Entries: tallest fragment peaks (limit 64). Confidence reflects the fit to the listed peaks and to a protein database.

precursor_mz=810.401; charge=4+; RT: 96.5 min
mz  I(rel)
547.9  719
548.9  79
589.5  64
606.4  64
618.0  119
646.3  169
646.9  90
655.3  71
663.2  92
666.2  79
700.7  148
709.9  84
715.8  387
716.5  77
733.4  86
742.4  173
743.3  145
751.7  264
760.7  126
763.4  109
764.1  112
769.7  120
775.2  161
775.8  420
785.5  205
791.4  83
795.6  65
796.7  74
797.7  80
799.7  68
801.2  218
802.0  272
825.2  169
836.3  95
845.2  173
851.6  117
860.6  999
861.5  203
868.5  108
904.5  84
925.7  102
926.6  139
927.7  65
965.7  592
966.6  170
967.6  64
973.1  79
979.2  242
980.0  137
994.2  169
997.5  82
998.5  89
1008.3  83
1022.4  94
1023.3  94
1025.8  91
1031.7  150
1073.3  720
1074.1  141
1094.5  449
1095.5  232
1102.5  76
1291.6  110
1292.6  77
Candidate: KAEQALTSGNLDKEYAPIGGTPEFC[Carbamidomethyl]LETAK [99%]
Mods: carbamidomethylation on C25
Calculated mass: 3237.5864 Da
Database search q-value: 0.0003
Order not fixed by the main ion series: K1-T7, S8-Y15, P17-I18, E23-K30
Ions assigned: 547.9 [y9++]; 655.3 [y12++]; 715.8 [b21+++]; 742.4 [b7]; 825.2 [b15++]; 860.6 [b16++]; 965.7 [b18++]; 994.2 [b19++]; 997.5 [y8]; 1022.4 [b20++]; 1073.3 [b21++]; 1094.5 [y9]; 1095.5 [y9 isotope]

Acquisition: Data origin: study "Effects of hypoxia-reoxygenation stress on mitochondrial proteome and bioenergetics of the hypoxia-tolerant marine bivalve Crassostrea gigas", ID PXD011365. Taxonomy: Magallana gigas. Conditions of this sample: material: gill mitochondria; extract: phosphoprotein-enriched mitochondrial proteins. The sample was digested using trypsin. Note that fragmentation was by CID. Low-resolution MS/MS; allow 0.5 m/z on fragment masses.